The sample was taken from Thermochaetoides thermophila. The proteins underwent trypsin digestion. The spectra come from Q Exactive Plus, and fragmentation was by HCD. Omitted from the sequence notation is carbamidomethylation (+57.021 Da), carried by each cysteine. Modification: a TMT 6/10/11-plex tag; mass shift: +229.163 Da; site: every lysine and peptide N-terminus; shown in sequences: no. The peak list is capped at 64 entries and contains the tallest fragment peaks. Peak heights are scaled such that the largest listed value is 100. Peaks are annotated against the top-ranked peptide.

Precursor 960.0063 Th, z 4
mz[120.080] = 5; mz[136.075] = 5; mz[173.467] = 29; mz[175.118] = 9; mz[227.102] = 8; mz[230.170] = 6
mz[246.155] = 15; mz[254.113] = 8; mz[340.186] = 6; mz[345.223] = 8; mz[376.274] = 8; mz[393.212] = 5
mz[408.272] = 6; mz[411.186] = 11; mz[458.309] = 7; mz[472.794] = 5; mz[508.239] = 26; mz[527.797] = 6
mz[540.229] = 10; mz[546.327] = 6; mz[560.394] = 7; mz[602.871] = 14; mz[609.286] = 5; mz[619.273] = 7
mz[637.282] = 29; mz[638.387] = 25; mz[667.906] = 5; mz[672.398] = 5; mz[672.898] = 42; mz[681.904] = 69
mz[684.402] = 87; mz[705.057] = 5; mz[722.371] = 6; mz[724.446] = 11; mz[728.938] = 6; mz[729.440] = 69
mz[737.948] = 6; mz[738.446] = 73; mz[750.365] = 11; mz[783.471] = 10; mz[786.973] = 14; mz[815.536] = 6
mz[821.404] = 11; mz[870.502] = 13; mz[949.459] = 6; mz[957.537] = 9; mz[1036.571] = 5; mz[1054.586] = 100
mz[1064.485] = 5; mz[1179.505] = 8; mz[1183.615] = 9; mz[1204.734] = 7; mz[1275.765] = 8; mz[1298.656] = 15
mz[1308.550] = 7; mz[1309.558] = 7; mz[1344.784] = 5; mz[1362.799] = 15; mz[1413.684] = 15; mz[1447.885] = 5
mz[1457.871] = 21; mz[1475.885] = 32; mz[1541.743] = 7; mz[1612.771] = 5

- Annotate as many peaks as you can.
  175.118: y1
246.155: y2
345.223: y3
458.309: y4
684.402: y6
783.471: y7
870.502: y8
957.537: y9
1054.586: y10
527.797: y10^2
1298.656: y12
1413.684: y13
1541.743: y14
1612.771: y15
815.536: b3
408.272: b3^2
472.794: b4^2
546.327: b5^2
1204.734: b6
602.871: b6^2
1275.765: b7
638.387: b7^2
1362.799: b8
681.904: b8^2
1475.885: b9
738.446: b9^2
786.973: b10^2
1036.571: y10-H2O
1344.784: b8-H2O
672.898: b8-H2O^2
1457.871: b9-H2O
729.440: b9-H2O^2
1447.885: a9
227.102: internal EP
340.186: internal PEL
393.212: internal PPPT
411.186: internal PPTD
508.239: internal PPPTD
540.229: internal PPTDE
637.282: internal PPPTDE
120.080: imm(F)
230.170: cleaved tag

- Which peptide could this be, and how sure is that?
  #1 LKDEFIASLPPPTDELAQDDEPSSVPELVAR, secure

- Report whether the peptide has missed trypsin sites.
  Count: 1. Location: after K2.

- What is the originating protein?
  Fatty acid synthase subunit beta (CTHT_0037750, G0S867, Chaetomium thermophilum), residues 48 to 78.